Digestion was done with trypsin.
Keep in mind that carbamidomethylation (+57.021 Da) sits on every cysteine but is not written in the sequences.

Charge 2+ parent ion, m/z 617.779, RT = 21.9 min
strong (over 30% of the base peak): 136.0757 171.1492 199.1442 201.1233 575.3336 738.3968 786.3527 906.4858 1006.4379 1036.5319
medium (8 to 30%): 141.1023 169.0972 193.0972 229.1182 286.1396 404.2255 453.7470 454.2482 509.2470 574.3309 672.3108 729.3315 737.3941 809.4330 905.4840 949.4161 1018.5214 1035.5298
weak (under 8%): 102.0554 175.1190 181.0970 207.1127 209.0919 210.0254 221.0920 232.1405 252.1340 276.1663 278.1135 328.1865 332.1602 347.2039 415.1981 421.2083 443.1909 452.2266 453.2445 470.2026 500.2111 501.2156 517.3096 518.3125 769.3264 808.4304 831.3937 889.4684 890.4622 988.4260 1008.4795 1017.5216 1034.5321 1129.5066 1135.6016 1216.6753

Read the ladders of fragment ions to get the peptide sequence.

Precursor m/z = 617.779, charge = 2+, neutral mass = 1233.543 Da.

In the y series, reading runs from the C-terminus and begins at water plus a proton (19.018):
y1 175.1190: +156.1012 = R
y2 232.1405: +57.0215 = G
y4 452.2266: +220.0861 = possibly G + Y (order not shown)
y5 509.2470: +57.0204 = G
y6 672.3108: +163.0638 = Y
y7 729.3315: +57.0207 = G
y8 786.3527: +57.0212 = G
y9 949.4161: +163.0634 = Y
y10 1006.4379: +57.0218 = G
Between the last y ion and the whole peptide (MH+): 228.11 = possibly D + L/I, or E + V, or M + P (order not shown)

Start at 1.007 (a proton) and follow the b series from the N-terminus:
b2 229.1182: +228.1109 = possibly D + L/I, or E + V, or M + P (order not shown)
b3 286.1396: +57.0214 = G

From these steps alone: [gap 228.1109]GYGGYG[gap 220.0861]GR.

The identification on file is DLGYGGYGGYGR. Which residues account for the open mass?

DL accounts for the 228.1109 gap (calc. 228.111).
GY accounts for the 220.0861 gap (calc. 220.085).
Its calculated mass is 1233.541 Da, and the precursor gives 1233.543.

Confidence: 0.99
Ions assigned: 175.1190 (y1 +R), 232.1405 (y2 +G), 452.2266 (y4 +GY), 509.2470 (y5 +G), 672.3108 (y6 +Y), 729.3315 (y7 +G), 786.3527 (y8 +G), 949.4161 (y9 +Y), 1006.4379 (y10 +G), 229.1182 (b2 +DL), 286.1396 (b3 +G), 769.3264 (y8-NH3), 201.1233 (a2), 278.1135 (internal GYG), 136.0757 (Imm-Y)